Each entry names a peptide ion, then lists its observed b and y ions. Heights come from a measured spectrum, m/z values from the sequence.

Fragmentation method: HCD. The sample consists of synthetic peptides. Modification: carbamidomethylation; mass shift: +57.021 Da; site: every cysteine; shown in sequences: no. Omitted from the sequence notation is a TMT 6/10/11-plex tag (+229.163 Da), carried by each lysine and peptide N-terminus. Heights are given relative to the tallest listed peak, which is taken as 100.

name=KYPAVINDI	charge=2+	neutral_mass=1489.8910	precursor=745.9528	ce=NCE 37
|m/e|Int. (%)|assignment|
|---|---|---|
|132.1019|2|y1|
|247.1288|6|y2|
|361.1718|5|y3|
|459.7943|100|b4 2+|
|509.3285|97|b5 2+|
|565.8705|33|b6 2+|
|587.4281|20|b1|
|622.8920|19|b7 2+|
|680.4055|37|b8 2+|
|741.4141|2|y7|
|750.4915|13|b2|
|847.5442|1|b3|
|918.5813|13|b4|
|1017.6497|13|b5|
|1130.7338|3|b6|

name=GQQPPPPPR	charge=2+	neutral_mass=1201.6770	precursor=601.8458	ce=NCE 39
|m/e|Int. (%)|assignment|
|---|---|---|
|175.1190|16|y1|
|282.1686|2|y5 2+|
|287.1917|19|b1|
|415.2502|30|b2|
|466.2773|16|y4|
|543.3088|100|b3|
|563.3300|18|y5|
|640.3616|11|b4|
|660.3828|55|y6|
|737.4144|5|b5|
|788.4413|8|y7|
|916.4999|4|y8|

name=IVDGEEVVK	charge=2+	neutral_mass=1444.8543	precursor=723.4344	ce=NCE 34
|m/e|Int. (%)|assignment|
|---|---|---|
|343.2543|92|b1|
|376.2757|85|y1|
|442.3227|37|b2|
|475.3441|37|y2|
|557.3496|100|b3|
|574.4125|21|y3|
|614.3711|5|b4|
|703.4551|17|y4|
|743.4137|16|b5|
|832.4977|3|y5|
|872.4563|24|b6|
|889.5192|48|y6|
|971.5247|19|b7|
|1004.5461|18|y7|
|1070.5931|13|b8|
|1103.6146|24|y8|

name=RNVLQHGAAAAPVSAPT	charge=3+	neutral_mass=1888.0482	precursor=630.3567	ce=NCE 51
|m/e|Int. (%)|assignment|
|---|---|---|
|120.0655|5|y1|
|217.1183|98|y2|
|356.7370|3|b4 2+|
|386.2713|6|b1|
|420.7663|32|b5 2+|
|489.2957|25|b6 2+|
|500.3142|7|b2|
|517.8065|100|b7 2+|
|553.3250|68|b8 2+|
|588.8436|40|b9 2+|
|599.3827|6|b3|
|712.4667|14|b4|
|840.5253|28|b5|

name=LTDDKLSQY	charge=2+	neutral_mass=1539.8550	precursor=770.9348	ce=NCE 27
|m/e|Int. (%)|assignment|
|---|---|---|
|310.1397|1|y2|
|343.2543|29|b1|
|444.3019|9|b2|
|516.3105|14|b5 2+|
|559.3289|56|b3|
|572.8525|42|b6 2+|
|616.3685|41|b7 2+|
|674.3558|72|b4|
|680.3978|100|b8 2+|
|867.5137|73|y5|
|982.5406|55|y6|
|1031.6138|2|b5|
|1097.5676|13|y7|
|1144.6978|4|b6|
|1198.6154|46|y8|
|1231.7299|2|b7|

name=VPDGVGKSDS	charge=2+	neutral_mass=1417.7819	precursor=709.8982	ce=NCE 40
|m/e|Int. (%)|assignment|
|---|---|---|
|329.2386|100|b1|
|426.2914|1|b2|
|541.3184|28|b3|
|545.7825|3|y9 2+|
|556.3474|2|b7 2+|
|598.3398|4|b4|
|657.3769|10|b9 2+|
|665.3668|7|y4|
|697.4082|3|b5|
|722.3882|22|y5|
|754.4297|2|b6|
|821.4566|3|y6|
|878.4781|40|y7|
|993.5050|8|y8|
|1090.5577|45|y9|

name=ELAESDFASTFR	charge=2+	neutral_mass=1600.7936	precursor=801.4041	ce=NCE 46
|m/e|Int. (%)|assignment|
|---|---|---|
|175.1190|64|y1|
|322.1874|15|y2|
|359.2128|100|b1|
|423.2350|6|y3|
|472.2969|46|b2|
|510.2671|5|y4|
|543.3340|40|b3|
|581.3042|6|y5|
|672.3766|24|b4|
|728.3726|30|y6|
|759.4086|7|b5|
|843.3995|2|y7|
|874.4355|57|b6|
|930.4316|4|y8|
|1021.5040|4|b7|
|1092.5410|1|b8|
|1130.5112|2|y10|
|1243.5953|2|y11|

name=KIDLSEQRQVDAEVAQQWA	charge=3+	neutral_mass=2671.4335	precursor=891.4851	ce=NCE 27
|m/e|Int. (%)|assignment|
|---|---|---|
|276.1343|51|y2|
|404.1928|15|y3|
|408.2732|24|b3 2+|
|532.2514|5|y4|
|572.8525|5|b6 2+|
|587.4281|4|b1|
|603.2885|4|y5|
|636.8818|1|b7 2+|
|702.3569|1|y6|
|714.9324|4|b8 2+|
|778.9617|4|b9 2+|
|815.5391|12|b3|
|828.4958|15|b10 2+|
|886.0093|41|b11 2+|
|921.5279|13|b12 2+|
|986.0492|53|b13 2+|
|1035.5834|63|b14 2+|
|1071.1019|85|b15 2+|
|1135.1312|96|b16 2+|
|1144.6978|7|b6|
|1199.1605|100|b17 2+|

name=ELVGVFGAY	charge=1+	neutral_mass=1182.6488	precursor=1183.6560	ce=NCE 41
|m/e|Int. (%)|assignment|
|---|---|---|
|182.0812|2|y1|
|253.1183|1|y2|
|359.2128|100|b1|
|472.2969|61|b2|
|571.3653|28|b3|
|628.3867|45|b4|
|727.4551|6|b5|
|874.5236|1|b6|

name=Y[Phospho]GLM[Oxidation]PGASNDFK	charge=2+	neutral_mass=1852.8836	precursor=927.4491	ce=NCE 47
|m/e|Int. (%)|assignment|
|---|---|---|
|376.2757|63|y1|
|473.1999|70|b1|
|523.3442|100|y2|
|530.2213|97|b2|
|638.3711|11|y3|
|643.3054|59|b3|
|752.4140|13|y4|
|790.3408|2|b4|
|839.4460|9|y5|
|910.4832|6|y6|
|967.5046|4|y7|
|1064.5574|10|y8|

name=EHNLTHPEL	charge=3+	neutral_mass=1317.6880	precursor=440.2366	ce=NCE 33
|m/e|Int. (%)|assignment|
|---|---|---|
|132.1019|28|y1|
|248.6395|42|b2 2+|
|261.1445|9|y2|
|305.6609|100|b3 2+|
|358.1973|90|y3|
|359.2128|71|b1|
|362.2030|29|b4 2+|
|412.7268|21|b5 2+|
|480.7485|4|y8 2+|
|481.2563|52|b6 2+|
|495.2562|8|y4|
|496.2717|74|b2|
|529.7827|3|b7 2+|
|594.3040|8|b8 2+|
|596.3038|12|y5|
|610.3146|29|b3|
|709.3879|9|y6|
|723.3987|30|b4|
|823.4308|9|y7|
|824.4464|61|b5|